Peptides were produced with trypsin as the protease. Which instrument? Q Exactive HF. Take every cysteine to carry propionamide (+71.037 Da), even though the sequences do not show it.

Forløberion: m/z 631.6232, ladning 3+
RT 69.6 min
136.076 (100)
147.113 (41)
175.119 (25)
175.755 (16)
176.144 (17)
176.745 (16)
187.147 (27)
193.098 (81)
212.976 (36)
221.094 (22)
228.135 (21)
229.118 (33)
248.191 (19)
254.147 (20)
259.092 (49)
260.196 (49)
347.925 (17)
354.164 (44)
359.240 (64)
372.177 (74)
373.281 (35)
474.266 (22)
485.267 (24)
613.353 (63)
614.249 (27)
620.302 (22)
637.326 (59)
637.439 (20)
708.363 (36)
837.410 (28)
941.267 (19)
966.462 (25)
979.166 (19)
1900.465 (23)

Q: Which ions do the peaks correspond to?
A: 175.119 y1; 359.240 y3; 474.266 y4; 637.326 y5; 708.363 y6; 837.410 y7; 966.462 y8; 221.094 b2; 620.302 y5-NH3; 193.098 a2; 229.118 int DL; 259.092 int EE; 136.076 immonium Y

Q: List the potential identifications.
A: GYSYDLEVEEAYDLAR, probability 0.99

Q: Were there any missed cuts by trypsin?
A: No missed sites.